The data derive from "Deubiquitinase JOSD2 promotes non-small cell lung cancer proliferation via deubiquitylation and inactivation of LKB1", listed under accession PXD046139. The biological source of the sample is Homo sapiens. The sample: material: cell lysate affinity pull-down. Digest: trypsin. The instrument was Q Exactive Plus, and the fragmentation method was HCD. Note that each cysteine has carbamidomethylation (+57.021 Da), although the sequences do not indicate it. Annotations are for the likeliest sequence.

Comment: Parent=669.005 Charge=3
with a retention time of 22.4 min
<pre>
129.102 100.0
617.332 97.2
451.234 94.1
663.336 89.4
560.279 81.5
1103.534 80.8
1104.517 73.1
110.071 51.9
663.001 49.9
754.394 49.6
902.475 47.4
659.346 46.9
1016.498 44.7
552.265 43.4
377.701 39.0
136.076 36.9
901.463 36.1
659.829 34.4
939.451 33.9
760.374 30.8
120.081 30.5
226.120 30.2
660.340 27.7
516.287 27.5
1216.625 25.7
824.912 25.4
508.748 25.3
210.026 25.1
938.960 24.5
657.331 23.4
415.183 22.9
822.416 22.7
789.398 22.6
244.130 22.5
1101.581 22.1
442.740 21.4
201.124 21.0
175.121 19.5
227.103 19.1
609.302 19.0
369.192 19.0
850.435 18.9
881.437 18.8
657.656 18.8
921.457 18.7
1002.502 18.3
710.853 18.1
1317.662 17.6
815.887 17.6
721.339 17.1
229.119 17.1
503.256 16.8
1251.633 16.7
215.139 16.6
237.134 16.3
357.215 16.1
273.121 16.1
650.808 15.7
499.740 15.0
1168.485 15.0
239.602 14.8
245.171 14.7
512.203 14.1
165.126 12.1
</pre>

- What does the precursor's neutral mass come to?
  2003.993 Da. Working: subtract the proton mass 1.00728 from the m/z, then multiply by 3.

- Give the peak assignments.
  110.07 imm(H) | 120.08 imm(F) | 175.12 y1 | 201.12 internal-IS | 215.14 internal-TI | 226.12 b2-18 | 227.10 b2-17 | 229.12 internal-DI | 244.13 b2 | 357.22 b3 | 369.19 y6-17^2+ | 377.70 y6^2+ | 442.74 b8-18^2+ | 451.23 y7^2+ | 499.74 y8-18^2+ | 508.75 y8^2+ | 516.29 y4 | 552.27 y9^2+ | 617.33 y5 | 650.81 y11-17^2+ | 663.00 precursor-18^3+ | 663.34 precursor-17^3+ | 754.39 y6 | 760.37 y13^2+ | 789.40 b7 | 815.89 y14-18^2+ | 824.91 y14^2+ | 881.44 y15^2+ | 901.46 y7 | 902.48 b8 | 938.96 y16^2+ | 1016.50 y8 | 1103.53 y9 | 1216.63 y10 | 1251.63 b11 | 1317.66 y11

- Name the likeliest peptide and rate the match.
  KDIETTTISN(+0.98)FHTQVNR, 99%

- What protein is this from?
  Lysine-specific demethylase 9 (RSBN1, Q5VWQ0), residues 446 to 462.